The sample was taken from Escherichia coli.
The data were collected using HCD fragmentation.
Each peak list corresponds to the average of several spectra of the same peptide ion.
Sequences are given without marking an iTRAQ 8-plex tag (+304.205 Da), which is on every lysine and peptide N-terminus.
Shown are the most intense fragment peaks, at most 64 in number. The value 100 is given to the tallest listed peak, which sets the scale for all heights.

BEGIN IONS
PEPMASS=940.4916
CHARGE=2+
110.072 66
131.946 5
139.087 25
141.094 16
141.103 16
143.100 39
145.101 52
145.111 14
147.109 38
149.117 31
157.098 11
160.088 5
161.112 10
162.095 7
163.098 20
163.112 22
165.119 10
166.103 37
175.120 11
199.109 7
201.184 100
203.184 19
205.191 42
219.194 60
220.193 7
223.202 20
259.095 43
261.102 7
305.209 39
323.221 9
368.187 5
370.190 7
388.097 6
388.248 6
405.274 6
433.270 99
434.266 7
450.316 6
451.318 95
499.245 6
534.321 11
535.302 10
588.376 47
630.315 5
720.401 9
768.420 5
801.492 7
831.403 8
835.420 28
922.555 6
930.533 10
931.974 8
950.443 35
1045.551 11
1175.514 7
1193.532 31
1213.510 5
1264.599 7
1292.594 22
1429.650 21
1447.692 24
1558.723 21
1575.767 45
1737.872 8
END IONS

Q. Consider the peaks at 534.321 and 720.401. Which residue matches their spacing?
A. The gap amounts to 186.080; the matching residue is tryptophan (W) at residue mass 186.079.

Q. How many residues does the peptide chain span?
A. Number of residues: 10.

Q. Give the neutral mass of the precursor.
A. With 1.00728 as the proton mass, (m/z − 1.00728) × 2 = 1878.969 Da.

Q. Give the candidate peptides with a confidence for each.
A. QTWDDENVHK (near certain, 99%)

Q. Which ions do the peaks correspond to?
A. 110.072 imm H; 305.209 intact tag; 405.274 a1; 433.270 b1; 434.266 b1 isotope; 451.318 y1; 534.321 b2; 588.376 y2; 720.401 b3; 801.492 y4; 835.420 b4; 930.533 y5; 931.974 p-NH3++; 950.443 b5; 1045.551 y6; 1175.514 b7-H2O; 1193.532 b7; 1264.599 a8; 1292.594 b8; 1429.650 b9; 1447.692 y9

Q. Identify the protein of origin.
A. Glutamate decarboxylase alpha (gadA, P69908), residues 65 to 74 (shared; other genes: 1).

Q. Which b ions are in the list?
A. b1, b2, b3, b4, b5, b7, b8 and b9.